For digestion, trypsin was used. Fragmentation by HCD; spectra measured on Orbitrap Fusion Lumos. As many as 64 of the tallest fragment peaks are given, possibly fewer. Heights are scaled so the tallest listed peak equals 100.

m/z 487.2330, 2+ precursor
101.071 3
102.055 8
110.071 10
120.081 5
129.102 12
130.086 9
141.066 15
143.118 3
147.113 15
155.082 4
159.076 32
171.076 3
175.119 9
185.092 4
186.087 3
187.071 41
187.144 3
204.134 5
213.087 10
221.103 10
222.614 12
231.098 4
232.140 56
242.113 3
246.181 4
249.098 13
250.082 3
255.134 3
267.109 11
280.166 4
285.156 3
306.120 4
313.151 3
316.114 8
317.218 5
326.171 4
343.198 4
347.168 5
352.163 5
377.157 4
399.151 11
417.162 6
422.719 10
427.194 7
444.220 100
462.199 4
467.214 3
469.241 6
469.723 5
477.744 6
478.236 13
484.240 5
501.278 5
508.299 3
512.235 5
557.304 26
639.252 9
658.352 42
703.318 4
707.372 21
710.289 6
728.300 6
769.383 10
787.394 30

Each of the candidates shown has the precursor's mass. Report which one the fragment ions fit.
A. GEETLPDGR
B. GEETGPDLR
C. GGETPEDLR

Answer: A
Per candidate, the matched b and y ions number 11 for A, 7 for B and 1 for C.

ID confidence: confident
Annotation:
y1 175.119
y2 232.140
y3 347.168
y4 444.220
y4 2+ 222.614
y5 557.304
y6 658.352
y7 787.394
b2 187.071
b3 316.114
b4 417.162
y4-NH3 427.194
y7-H2O 769.383
b4-H2O 399.151
b5-H2O 512.235
a2 159.076
internal PD-CO 185.092
internal PD 213.087
internal ET 231.098
internal LPD 326.171
imm. E 102.055